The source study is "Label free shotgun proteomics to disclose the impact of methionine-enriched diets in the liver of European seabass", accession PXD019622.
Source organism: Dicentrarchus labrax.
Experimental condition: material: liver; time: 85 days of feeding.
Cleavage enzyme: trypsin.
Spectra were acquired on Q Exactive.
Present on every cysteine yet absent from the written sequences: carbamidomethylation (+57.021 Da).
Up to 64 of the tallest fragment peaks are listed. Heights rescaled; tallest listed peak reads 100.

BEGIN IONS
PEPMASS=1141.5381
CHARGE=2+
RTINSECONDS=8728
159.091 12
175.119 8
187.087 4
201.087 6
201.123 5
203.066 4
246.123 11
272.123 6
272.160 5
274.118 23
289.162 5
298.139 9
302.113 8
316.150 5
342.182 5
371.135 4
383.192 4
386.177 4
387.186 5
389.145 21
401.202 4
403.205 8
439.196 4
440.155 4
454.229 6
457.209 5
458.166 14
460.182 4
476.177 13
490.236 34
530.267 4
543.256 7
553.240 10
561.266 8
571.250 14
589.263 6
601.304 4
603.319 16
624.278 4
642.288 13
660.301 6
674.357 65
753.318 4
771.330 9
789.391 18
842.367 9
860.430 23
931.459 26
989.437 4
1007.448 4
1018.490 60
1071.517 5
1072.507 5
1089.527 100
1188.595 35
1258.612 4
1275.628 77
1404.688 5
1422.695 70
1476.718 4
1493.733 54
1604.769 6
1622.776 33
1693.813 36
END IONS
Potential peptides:
- SWDSLAEAFSVASAADALSNNR - 0.99
Modified residues: none
Elemental formula: C97H148N28O36
Theoretical neutral mass: 2281.0611 Da
Precursor error: +0.2 ppm
Share of listed intensity explained: 91%
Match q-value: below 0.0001
Source protein: Dolichyl-diphosphooligosaccharide--protein glycosyltransferase subunit 2 (rpn2, A0A8C4FDG4)
Residues: 259-280
Observed mass: 2281.062 Da
Peaks accounted for:
159.091	W immonium
175.119	y1
201.087	AE internal
201.123	SL internal
203.066	DS internal
246.123	a2
272.123	AEA internal
272.160	SLA internal
274.118	b2
289.162	y2
298.139	DSL-H2O internal
302.113	WD internal
316.150	DSL internal
371.135	b3-H2O
386.177	y3-NH3
387.186	DSLA internal
389.145	b3
401.202	SLAE internal
403.205	y3
458.166	b4-H2O
476.177	b4
490.236	y4
561.266	a5
571.250	b5-H2O
589.263	b5
603.319	y5
642.288	b6-H2O
660.301	b6
674.357	y6
771.330	b7-H2O
789.391	y7
842.367	b8-H2O
931.459	y9
989.437	b9-H2O
1007.448	b9
1018.490	y10
1071.517	y11-H2O
1072.507	y11-NH3
1089.527	y11
1188.595	y12
1258.612	y13-NH3
1275.628	y13
1404.688	y14-H2O
1422.695	y14
1476.718	y15-NH3
1493.733	y15
1604.769	y16-H2O
1622.776	y16
1693.813	y17